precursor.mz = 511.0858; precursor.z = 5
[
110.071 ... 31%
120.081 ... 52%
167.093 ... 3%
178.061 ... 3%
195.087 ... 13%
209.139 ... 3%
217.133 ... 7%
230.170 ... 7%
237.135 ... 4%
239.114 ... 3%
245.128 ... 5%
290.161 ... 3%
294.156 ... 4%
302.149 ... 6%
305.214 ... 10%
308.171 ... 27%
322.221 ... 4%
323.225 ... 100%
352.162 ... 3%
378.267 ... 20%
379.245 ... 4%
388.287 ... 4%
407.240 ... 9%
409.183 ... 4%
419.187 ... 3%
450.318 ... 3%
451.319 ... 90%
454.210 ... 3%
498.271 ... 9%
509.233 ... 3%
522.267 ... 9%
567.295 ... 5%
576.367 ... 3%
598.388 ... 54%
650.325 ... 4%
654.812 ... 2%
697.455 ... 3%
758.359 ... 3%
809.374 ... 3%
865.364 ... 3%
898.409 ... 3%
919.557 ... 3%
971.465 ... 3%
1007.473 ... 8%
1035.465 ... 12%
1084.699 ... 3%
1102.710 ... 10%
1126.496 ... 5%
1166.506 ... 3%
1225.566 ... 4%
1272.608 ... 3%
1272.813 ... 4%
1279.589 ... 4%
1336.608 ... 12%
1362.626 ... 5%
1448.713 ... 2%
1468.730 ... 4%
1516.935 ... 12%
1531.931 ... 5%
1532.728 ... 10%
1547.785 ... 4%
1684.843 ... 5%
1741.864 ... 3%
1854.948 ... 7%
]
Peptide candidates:
* (tmtpro)-LGHVDQM(ox)THPFGLTVFK(tmtpro), 60%
Observed mass: 2550.393 Da
Fragment assignments:
[
110.071 ... 31% <imm(H)>
120.081 ... 52% <imm(F)>
167.093 ... 3% <unknown>
178.061 ... 3% <unknown>
195.087 ... 13% <unknown>
209.139 ... 3% <unknown>
217.133 ... 7% <unknown>
230.170 ... 7% <unknown>
237.135 ... 4% <unknown>
239.114 ... 3% <unknown>
245.128 ... 5% <unknown>
290.161 ... 3% <unknown>
294.156 ... 4% <int GHV>
302.149 ... 6% <int PFG>
305.214 ... 10% <tag ion>
308.171 ... 27% <unknown>
322.221 ... 4% <unknown>
323.225 ... 100% <unknown>
352.162 ... 3% <int HVD>
378.267 ... 20% <unknown>
379.245 ... 4% <unknown>
388.287 ... 4% <unknown>
407.240 ... 9% <unknown>
409.183 ... 4% <int GHVD>
419.187 ... 3% <unknown>
450.318 ... 3% <unknown>
451.319 ... 90% <y1>
454.210 ... 3% <unknown>
498.271 ... 9% <unknown>
509.233 ... 3% <unknown>
522.267 ... 9% <unknown>
567.295 ... 5% <unknown>
576.367 ... 3% <unknown>
598.388 ... 54% <y2>
650.325 ... 4% <unknown>
654.812 ... 2% <unknown>
697.455 ... 3% <y3>
758.359 ... 3% <unknown>
809.374 ... 3% <unknown>
865.364 ... 3% <unknown>
898.409 ... 3% <unknown>
919.557 ... 3% <unknown>
971.465 ... 3% <unknown>
1007.473 ... 8% <unknown>
1035.465 ... 12% <unknown>
1084.699 ... 3% <unknown>
1102.710 ... 10% <unknown>
1126.496 ... 5% <unknown>
1166.506 ... 3% <unknown>
1225.566 ... 4% <unknown>
1272.608 ... 3% <unknown>
1272.813 ... 4% <unknown>
1279.589 ... 4% <unknown>
1336.608 ... 12% <unknown>
1362.626 ... 5% <unknown>
1448.713 ... 2% <unknown>
1468.730 ... 4% <unknown>
1516.935 ... 12% <unknown>
1531.931 ... 5% <unknown>
1532.728 ... 10% <unknown>
1547.785 ... 4% <unknown>
1684.843 ... 5% <unknown>
1741.864 ... 3% <unknown>
1854.948 ... 7% <b14>
]

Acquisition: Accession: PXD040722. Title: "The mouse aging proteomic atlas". Derived from Mus musculus. Conditions of this sample: strain: C57BL/6J; genotype: wild type; mixed in run: ages 6, 15, 24 and 30 months. Peptides were generated by digestion with trypsin. The experiment used Orbitrap Fusion Lumos as its mass spectrometer.